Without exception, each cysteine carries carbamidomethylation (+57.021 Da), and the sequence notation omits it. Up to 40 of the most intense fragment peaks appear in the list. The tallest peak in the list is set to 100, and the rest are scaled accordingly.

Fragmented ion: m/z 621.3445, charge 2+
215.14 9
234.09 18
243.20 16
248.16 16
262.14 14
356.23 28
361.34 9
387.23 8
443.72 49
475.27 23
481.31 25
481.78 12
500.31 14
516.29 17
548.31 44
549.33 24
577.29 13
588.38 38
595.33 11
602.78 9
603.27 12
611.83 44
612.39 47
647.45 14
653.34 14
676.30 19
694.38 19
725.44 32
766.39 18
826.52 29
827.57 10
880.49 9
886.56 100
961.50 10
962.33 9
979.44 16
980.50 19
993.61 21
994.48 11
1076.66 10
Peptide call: ELLPAAVPEFR
Estimated probability: 0.90
Lower-ranked matches: nothing close
PTMs: none
Calculated mass: 1240.6816 Da
Intensity explained: 42%
Bond coverage: 4 of 10
Organism: Prymnesium parvum
Precursor neutral mass: 1240.674 Da
Order taken from the database: E1-L2, P4-A6, P8-R11
Peak annotations: y4 548.31, y5 647.45, y8 886.56, y8^2 443.72, y9^2 500.31, b2 243.20, b3 356.23, b6 595.33, b7 694.38, b6-18 577.29, a2 215.14, p-18^2 612.39

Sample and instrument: The sample derives from Prymnesium parvum. The sample: strain: 12B1; material: lyophilized cell pellet; extract: tryptic peptides (urea/SDS lysate). The sample was digested using trypsin. Precursors were fragmented using CID; instrument: Orbitrap Fusion. The fragment scans are low resolution (about ±0.5 m/z).